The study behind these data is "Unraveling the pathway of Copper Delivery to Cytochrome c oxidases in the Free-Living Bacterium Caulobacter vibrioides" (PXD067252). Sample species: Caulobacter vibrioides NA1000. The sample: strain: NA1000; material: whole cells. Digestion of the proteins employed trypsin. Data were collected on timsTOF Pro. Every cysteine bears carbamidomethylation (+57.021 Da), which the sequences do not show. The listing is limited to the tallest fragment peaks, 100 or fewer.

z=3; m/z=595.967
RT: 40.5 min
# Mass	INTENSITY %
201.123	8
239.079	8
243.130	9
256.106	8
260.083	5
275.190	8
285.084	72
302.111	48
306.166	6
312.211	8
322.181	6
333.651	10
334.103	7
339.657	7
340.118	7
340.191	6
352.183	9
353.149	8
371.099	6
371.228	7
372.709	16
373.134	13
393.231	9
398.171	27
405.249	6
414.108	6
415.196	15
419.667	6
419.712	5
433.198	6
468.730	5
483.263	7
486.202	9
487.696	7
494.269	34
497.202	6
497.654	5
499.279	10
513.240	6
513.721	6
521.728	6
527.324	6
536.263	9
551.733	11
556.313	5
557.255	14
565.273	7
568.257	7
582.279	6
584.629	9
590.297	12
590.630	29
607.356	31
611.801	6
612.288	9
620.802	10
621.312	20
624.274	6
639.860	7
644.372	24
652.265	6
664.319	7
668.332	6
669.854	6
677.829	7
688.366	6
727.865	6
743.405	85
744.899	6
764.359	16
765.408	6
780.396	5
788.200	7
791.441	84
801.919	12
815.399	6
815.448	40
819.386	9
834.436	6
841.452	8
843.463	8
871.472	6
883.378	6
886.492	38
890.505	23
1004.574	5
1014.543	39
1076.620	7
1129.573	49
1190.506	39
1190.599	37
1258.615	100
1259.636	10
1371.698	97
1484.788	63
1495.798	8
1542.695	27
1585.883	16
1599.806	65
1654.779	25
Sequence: WDLIEDQAAHLTAFR [0.99]
Chemical formula: C81H120N22O24; Calculated monoisotopic mass: 1784.8846 Da; Intensity explained: 40%; Stretches of unproven order: T12-A13, F14-R15
Peaks accounted for: b2 (302.111), y2 (322.181), y6 2+ (372.709), internal-EDQ (373.134), b3 (415.196), y4 (494.269), precursor-NH3 3+ (590.297), y5 (607.356), y11-H2O 2+ (620.802), y7 (815.448), b7-NH3 (883.378), y8 (886.492), y9 (1014.543), y10 (1129.573), y11 (1258.615), y12 (1371.698), y13 (1484.788), y14 (1599.806)